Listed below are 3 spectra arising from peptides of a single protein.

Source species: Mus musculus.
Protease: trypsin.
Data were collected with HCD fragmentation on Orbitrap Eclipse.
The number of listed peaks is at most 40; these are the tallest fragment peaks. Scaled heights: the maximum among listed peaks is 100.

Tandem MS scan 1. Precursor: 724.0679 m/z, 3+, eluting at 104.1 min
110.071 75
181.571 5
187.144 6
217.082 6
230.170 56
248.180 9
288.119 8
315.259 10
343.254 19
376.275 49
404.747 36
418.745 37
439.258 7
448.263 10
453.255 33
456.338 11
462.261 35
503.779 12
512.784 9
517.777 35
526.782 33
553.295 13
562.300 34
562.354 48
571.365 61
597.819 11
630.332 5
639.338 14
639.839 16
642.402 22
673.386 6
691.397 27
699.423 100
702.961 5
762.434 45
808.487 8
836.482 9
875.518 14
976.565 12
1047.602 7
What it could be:
  (+229.16)-LIDAGHSEAATIAEWK(+229.16) (0.99)
Marked peaks:
  110.071 immonium H
  217.082 int SE
  230.170 tag ion
  288.119 int SEA
  315.259 a_1
  343.254 b_1
  376.275 y_1
  418.745 b_6(2+)
  453.255 b_7-H2O(2+)
  456.338 b_2
  462.261 b_7(2+)
  517.777 b_8-H2O(2+)
  526.782 b_8(2+)
  553.295 b_9-H2O(2+)
  562.300 b_9(2+)
  562.354 y_2
  571.365 b_3
  597.819 b_10(2+)
  639.338 b_11-H2O(2+)
  639.839 b_11-H2O(2+)+i
  642.402 b_4
  673.386 y_3-H2O
  691.397 y_3
  699.423 b_5
  762.434 y_4
  808.487 a_6
  836.482 b_6
  875.518 y_5
  976.565 y_6
  1047.602 y_7

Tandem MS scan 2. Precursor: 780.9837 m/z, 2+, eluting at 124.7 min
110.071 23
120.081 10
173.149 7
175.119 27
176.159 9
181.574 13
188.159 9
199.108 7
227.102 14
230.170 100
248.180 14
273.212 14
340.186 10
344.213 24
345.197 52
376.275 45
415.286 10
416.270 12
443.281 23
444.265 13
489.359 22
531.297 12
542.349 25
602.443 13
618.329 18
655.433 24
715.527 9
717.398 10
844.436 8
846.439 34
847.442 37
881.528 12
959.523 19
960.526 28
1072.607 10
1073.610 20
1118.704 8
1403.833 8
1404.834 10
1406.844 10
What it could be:
  (+229.16)-DVSSVELLLK(+229.16) (0.99)
Marked peaks:
  230.170 tag ion
  345.197 b_1
  376.275 y_1
  416.270 a_2
  444.265 b_2
  489.359 y_2
  531.297 b_3
  602.443 y_3
  618.329 b_4
  715.527 y_4
  717.398 b_5
  846.439 b_6
  847.442 b_6+i
  959.523 b_7
  1072.607 b_8

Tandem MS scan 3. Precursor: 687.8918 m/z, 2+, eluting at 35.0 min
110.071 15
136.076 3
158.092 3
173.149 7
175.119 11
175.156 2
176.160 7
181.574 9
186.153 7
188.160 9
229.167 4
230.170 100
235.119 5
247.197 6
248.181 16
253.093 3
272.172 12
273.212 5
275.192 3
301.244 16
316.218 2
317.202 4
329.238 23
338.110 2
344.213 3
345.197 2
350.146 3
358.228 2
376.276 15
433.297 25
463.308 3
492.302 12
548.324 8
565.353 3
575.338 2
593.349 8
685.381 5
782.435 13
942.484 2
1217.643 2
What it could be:
  (+229.16)-VYTPHDGK(+229.16) (0.99)
Marked peaks:
  110.071 immonium H
  136.076 immonium Y
  230.170 tag ion
  301.244 a_1
  329.238 b_1
  350.146 int PHD
  376.276 y_1
  433.297 y_2
  492.302 b_2
  548.324 y_3
  565.353 a_3
  575.338 b_3-H2O
  593.349 b_3
  685.381 y_4
  782.435 y_5
  942.484 b_6

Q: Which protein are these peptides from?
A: Spectrin beta chain, erythrocytic (Sptb, P15508).